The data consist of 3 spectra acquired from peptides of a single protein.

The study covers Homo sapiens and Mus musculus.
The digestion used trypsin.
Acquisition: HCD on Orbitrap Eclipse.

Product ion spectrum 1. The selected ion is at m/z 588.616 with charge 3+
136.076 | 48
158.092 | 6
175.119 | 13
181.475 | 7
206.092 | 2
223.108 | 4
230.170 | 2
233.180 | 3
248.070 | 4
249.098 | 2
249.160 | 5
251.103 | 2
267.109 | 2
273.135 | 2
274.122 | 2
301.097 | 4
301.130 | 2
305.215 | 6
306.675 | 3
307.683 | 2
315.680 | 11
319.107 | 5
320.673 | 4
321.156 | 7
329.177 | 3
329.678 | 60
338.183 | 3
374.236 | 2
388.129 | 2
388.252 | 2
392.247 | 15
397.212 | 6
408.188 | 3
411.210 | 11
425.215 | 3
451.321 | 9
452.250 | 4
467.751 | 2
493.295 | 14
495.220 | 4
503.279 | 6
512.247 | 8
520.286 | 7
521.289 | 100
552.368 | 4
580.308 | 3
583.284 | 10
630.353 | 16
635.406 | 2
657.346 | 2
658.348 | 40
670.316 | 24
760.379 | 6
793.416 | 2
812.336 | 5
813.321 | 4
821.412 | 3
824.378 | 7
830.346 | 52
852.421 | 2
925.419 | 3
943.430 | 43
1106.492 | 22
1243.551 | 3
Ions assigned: 521.289 (b(2)), 329.678 (b(3)^2+), 830.346 (y(7)), 136.076 (imm(Y)), 943.430 (y(8)), 658.348 (b(3)), 670.316 (y(6)), 1106.492 (y(9)), 630.353 (a(3)), 392.247 (b(1)), 493.295 (a(2)), 175.119 (y(1)), 411.210 (b(4)^2+), 583.284 (y(5)), 512.247 (y(4)), 321.156 (y(2)-17), 503.279 (b(2)-18), 158.092 (y(1)-17), 305.215 (intact tag), 812.336 (y(7)-18), 319.107 (int C(cam)SA), 223.108 (int SY-28), 248.070 (int C(cam)S), 495.220 (y(4)-17), 320.673 (b(3)-18^2+), 301.097 (int C(cam)SA-18), 813.321 (y(7)-17), 1243.551 (y(10)), 408.188 (y(3)-17), 425.215 (y(3)), 338.183 (y(2)), 925.419 (y(8)-18), 821.412 (b(4)), 267.109 (int EH), 273.135 (int HY-28), 301.130 (int HY), 274.122 (int LC(cam)), 793.416 (a(4)), 249.098 (int EH-18), 251.103 (int SY), 467.751 (b(5)^2+)
Matches:
  (tmtpro)-SEHYLC(cam)SASSYR (confidence 0.99)

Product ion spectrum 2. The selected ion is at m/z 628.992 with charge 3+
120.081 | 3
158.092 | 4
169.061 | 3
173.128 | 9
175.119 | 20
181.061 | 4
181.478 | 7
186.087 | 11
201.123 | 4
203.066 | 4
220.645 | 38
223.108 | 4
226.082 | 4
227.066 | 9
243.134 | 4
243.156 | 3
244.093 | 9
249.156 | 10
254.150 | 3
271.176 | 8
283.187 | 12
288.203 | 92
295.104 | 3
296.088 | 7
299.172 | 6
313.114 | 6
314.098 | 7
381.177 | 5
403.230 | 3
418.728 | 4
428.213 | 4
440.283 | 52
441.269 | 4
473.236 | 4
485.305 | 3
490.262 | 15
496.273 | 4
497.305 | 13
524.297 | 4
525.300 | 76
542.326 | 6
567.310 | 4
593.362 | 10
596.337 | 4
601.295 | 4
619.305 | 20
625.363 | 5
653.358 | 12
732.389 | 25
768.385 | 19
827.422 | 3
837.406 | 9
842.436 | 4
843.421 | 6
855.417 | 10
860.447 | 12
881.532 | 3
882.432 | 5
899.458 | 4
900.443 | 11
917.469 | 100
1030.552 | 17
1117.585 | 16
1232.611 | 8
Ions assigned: 917.469 (y(8)), 288.203 (y(2)), 525.300 (b(2)), 732.389 (y(6)), 619.305 (y(5)), 175.119 (y(1)), 768.385 (b(4)), 1030.552 (y(9)), 1117.585 (y(10)), 490.262 (y(4)), 497.305 (a(2)), 860.447 (y(7)), 653.358 (b(3)), 900.443 (y(8)-17), 186.087 (int GQ), 855.417 (b(5)), 837.406 (b(5)-18), 173.128 (int SI-28), 244.093 (int QD), 1232.611 (y(11)), 271.176 (y(2)-17), 299.172 (int IGQ), 843.421 (y(7)-17), 625.363 (a(3)), 201.123 (int SI), 203.066 (int DS), 428.213 (int GQLE), 842.436 (y(7)-18), 899.458 (y(8)-18), 158.092 (y(1)-17), 473.236 (y(4)-17), 243.134 (int LE), 601.295 (y(5)-18), 827.422 (a(5)), 403.230 (y(3))
Matches:
  (tmtpro)-GYQDSIGQLESDLR (confidence 0.99)

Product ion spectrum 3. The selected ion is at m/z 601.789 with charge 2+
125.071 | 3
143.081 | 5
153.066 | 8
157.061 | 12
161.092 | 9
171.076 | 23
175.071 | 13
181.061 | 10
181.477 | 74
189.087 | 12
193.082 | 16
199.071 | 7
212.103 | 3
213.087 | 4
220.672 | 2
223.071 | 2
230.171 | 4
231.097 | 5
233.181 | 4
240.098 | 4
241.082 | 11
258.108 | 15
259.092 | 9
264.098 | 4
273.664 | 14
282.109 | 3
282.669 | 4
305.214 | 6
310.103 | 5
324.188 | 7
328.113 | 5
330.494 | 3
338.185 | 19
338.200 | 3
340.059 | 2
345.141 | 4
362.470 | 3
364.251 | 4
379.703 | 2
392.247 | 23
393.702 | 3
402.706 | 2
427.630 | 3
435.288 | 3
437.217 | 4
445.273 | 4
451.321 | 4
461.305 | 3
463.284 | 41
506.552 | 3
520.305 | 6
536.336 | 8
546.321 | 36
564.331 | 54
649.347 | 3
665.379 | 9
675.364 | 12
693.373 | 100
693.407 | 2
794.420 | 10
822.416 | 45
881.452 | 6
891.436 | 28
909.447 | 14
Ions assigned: 693.373 (b(4)), 564.331 (b(3)), 822.416 (b(5)), 463.284 (b(2)), 546.321 (b(3)-18), 891.436 (b(6)-18), 392.247 (b(1)), 171.076 (int ST-18), 193.082 (y(2)), 909.447 (b(6)), 175.071 (y(2)-18), 675.364 (b(4)-18), 189.087 (int ST), 241.082 (int EE-18), 794.420 (a(5)), 665.379 (a(4)), 259.092 (int EE), 161.092 (int ST-28), 536.336 (a(3)), 305.214 (intact tag), 881.452 (a(6)), 231.097 (int TE), 445.273 (b(2)-18), 213.087 (int TE-18), 364.251 (a(1)), 435.288 (a(2))
Matches:
  (tmtpro)-SATEESTSS (confidence 0.99)

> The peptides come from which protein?
Alpha-internexin (Ina, P46660, Mus musculus).

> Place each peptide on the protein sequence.
SEHYLCSASSYR (5-16), GYQDSIGQLESDLR (353-366), SATEESTSS (489-497).

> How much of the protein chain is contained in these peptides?
Sequence coverage is 7% (35 of 501 residues).